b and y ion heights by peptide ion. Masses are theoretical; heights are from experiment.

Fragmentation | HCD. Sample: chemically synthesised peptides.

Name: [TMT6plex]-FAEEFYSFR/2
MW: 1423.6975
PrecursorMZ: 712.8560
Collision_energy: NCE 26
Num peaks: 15
175.119 91 y1+
322.187 11 y2+
377.239 67 b1+
409.219 14 y3+
448.276 31 b2+
572.283 8 y4+
577.318 60 b3+
706.361 100 b4+
719.351 84 y5+
848.394 51 y6+
853.429 70 b5+
977.436 28 y7+
1016.493 62 b6+
1048.473 84 y8+
1103.525 72 b7+

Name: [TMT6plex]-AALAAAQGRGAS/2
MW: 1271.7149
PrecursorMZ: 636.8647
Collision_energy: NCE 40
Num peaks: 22
106.050 4 y1+
177.087 4 y2+
234.108 3 y3+
301.207 82 b1+
372.244 88 b2+
390.210 6 y4+
447.231 13 y5+
485.328 66 b3+
520.314 29 b9++
548.825 11 b10++
556.366 90 b4+
575.290 9 y6+
584.343 16 b11++
627.403 100 b5+
646.327 15 y7+
698.440 54 b6+
717.364 24 y8+
788.401 40 y9+
826.498 18 b7+
883.520 10 b8+
901.485 27 y10+
972.522 41 y11+

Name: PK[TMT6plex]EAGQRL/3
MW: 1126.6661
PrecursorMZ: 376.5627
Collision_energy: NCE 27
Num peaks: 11
228.163 16 b2++
288.203 4 y2+
292.684 45 b3++
328.202 16 b4++
416.262 6 y3+
455.318 26 b2+
473.283 69 y4+
515.814 100 y7++
544.320 48 y5+
584.361 4 b3+
673.363 54 y6+

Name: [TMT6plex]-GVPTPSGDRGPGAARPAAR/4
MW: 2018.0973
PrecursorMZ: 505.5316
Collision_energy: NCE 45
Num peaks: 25
175.119 30 y1+
207.627 3 y4++
246.156 3 y2+
287.192 30 b1+
317.193 5 y3+
360.544 8 y11+++
386.260 100 b2+
414.246 33 y4+
433.751 5 y9++
462.262 13 y10++
479.255 5 y15+++
483.313 3 b3+
512.938 1 y16+++
545.289 5 y17+++
548.801 2 b9++
578.312 1 y18+++
584.361 13 b4+
654.349 2 b12++
689.867 3 b13++
718.379 5 y15++
725.386 2 b14++
768.903 1 y16++
817.430 3 y17++
923.517 3 y10+
940.494 2 b8+

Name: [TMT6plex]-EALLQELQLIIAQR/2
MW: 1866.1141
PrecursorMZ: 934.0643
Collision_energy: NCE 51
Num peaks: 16
175.119 33 y1+
303.178 5 y2+
359.213 100 b1+
374.215 7 y3+
430.250 88 b2+
487.299 5 y4+
542.330 5 y9++
543.334 82 b3+
600.383 3 y5+
656.418 39 b4+
713.467 2 y6+
784.477 25 b5+
841.525 1 y7+
913.519 23 b6+
954.609 2 y8+
1026.603 4 b7+

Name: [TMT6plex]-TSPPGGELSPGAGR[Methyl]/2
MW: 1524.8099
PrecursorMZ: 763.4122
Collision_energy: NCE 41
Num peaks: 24
189.135 45 y1+
246.156 6 y2+
317.193 4 y3+
331.218 98 b1+
374.215 17 y4+
418.250 100 b2+
471.267 55 y5+
506.265 20 y11++
515.303 2 b3+
554.791 37 y12++
558.299 26 y6+
669.377 7 b5+
671.383 38 y7+
726.398 12 b6+
800.426 6 y8+
855.441 47 b7+
857.448 10 y9+
914.469 34 y10+
968.525 13 b8+
1011.522 61 y11+
1055.557 17 b9+
1108.575 67 y12+
1195.607 33 y13+
1337.690 4 b13+

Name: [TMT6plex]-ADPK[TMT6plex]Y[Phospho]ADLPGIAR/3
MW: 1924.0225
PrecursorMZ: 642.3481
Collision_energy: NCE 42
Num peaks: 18
175.119 37 y1+
246.156 7 y2+
301.207 17 b1+
359.240 3 y3+
416.234 100 b2+
435.776 6 b4++
513.314 19 y5+
557.291 2 b5++
592.810 2 b6++
626.398 42 y6+
650.323 21 b7++
706.865 6 b8++
741.425 2 y7+
755.405 14 y11++
783.902 3 b10++
812.462 2 y8+
875.963 1 b12++
1055.492 1 y9+

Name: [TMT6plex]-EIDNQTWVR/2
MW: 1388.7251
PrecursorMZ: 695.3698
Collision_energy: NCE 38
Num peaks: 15
175.119 100 y1+
274.187 12 y2+
359.213 74 b1+
460.267 13 y3+
472.297 26 b2+
561.314 8 y4+
587.324 82 b3+
689.373 8 y5+
701.367 23 b4+
803.416 84 y6+
829.425 29 b5+
918.443 16 y7+
930.473 35 b6+
1031.527 21 y8+
1116.552 8 b7+

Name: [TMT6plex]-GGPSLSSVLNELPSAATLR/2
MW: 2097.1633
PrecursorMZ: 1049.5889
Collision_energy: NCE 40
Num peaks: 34
175.119 93 y1+
287.192 64 b1+
288.203 20 y2+
344.213 72 b2+
389.251 14 y3+
441.266 10 b3+
460.288 17 y4+
479.272 2 y9++
528.298 89 b4+
531.325 16 y5+
618.357 11 y6+
641.382 64 b5+
642.370 8 y12++
715.410 100 y7+
728.414 60 b6+
729.402 11 y14++
815.446 89 b7+
828.494 96 y8+
914.514 82 b8+
957.536 24 y9+
1027.599 53 b9+
1071.579 40 y10+
1141.641 49 b10+
1184.663 49 y11+
1270.684 68 b11+
1283.732 22 y12+
1370.764 34 y13+
1383.768 25 b12+
1457.796 56 y14+
1570.880 13 y15+
1657.912 9 y16+
1754.965 15 y17+
1811.986 12 y18+
1924.059 15 b18+

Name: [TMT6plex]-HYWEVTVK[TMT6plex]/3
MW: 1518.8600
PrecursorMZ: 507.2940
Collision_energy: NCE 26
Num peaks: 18
238.176 2 y2++
288.700 3 y3++
338.234 3 y4++
358.690 25 b3++
367.229 7 b1+
376.276 53 y1+
423.211 100 b4++
472.745 33 b5++
475.344 46 y2+
523.269 11 b6++
530.292 20 b2+
576.392 80 y3+
675.460 24 y4+
716.372 13 b3+
804.503 10 y5+
845.414 35 b4+
944.483 10 b5+
1045.530 2 b6+